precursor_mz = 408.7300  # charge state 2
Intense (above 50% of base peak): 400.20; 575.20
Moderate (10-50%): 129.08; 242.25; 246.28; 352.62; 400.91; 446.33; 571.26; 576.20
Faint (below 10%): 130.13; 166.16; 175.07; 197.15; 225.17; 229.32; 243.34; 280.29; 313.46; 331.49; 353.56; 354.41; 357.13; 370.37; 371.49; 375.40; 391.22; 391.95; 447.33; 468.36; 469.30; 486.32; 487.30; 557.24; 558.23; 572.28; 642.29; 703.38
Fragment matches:
y1: 175.07
b2: 242.25
y2: 246.28
y6^2: 352.62
y3-H2O: 357.13
b3: 371.49
precursor-H2O^2: 400.20
y4: 446.33
y4 isotope: 447.33
y5-H2O: 557.24
b5: 571.26
b5 isotope: 572.28
y5: 575.20
y5 isotope: 576.20
Candidate: LKEAEAR (90%)
Calculated mass: 815.4501 Da | Backbone bonds with an ion: 5 of 6 | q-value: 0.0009 | Measured neutral mass: 815.445 Da | Residues whose order the peaks leave open: A4-E5

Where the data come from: Sample source (organism): Bemisia tabaci. Recorded for this sample: material: whole adult insects; medium: cotton seedlings. Digest: trypsin. What were the spectra measured on? LTQ Orbitrap Velos. Expect fragment mass errors of up to 0.5 m/z.